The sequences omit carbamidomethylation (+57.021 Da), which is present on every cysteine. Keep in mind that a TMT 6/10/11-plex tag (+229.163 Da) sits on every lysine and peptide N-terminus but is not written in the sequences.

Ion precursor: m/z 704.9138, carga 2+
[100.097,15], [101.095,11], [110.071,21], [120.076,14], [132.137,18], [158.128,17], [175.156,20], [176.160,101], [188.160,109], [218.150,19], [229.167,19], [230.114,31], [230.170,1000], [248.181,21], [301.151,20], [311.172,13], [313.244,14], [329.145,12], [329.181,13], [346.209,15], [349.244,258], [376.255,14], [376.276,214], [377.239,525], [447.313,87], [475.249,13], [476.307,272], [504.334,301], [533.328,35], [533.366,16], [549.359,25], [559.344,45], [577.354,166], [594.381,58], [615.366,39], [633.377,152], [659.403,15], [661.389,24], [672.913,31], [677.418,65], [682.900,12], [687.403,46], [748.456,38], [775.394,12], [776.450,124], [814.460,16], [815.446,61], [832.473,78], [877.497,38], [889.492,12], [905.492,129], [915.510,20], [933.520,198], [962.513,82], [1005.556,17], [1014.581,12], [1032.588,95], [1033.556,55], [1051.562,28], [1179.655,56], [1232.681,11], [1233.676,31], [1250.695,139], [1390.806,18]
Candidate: FVTQAEGAK
Chance of being right: 99%
Molecular formula: C58[13C]8H107N13[15N]2O18
Explained intensity: 81%
Cleavages seen: 7 of 8
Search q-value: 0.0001
Organism: Homo sapiens
Order not shown by the fragments: Q4-A5
Fragment matches:
230.114: internal TQ
230.170: whole tag
301.151: internal TQA
311.172: internal VTQ-18
329.145: internal QAE
329.181: internal VTQ
349.244: a1
376.276: y1
377.239: b1
447.313: y2
476.307: b2
504.334: y3
549.359: a3
559.344: b3-18
577.354: b3
615.366: y4-18
633.377: y4
687.403: b4-18
748.456: a5
776.450: b5
814.460: y6-18
815.446: y6-17
832.473: y6
877.497: a6
905.492: b6
915.510: y7-18
933.520: y7
962.513: b7
1005.556: a8
1014.581: y8-18
1032.588: y8
1033.556: b8

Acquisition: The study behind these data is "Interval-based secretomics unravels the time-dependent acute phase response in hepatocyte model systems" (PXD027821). Sample species: Homo sapiens. Sample conditions: material: secretome (cell culture supernatant). The sample was digested using trypsin. The data come from Q Exactive.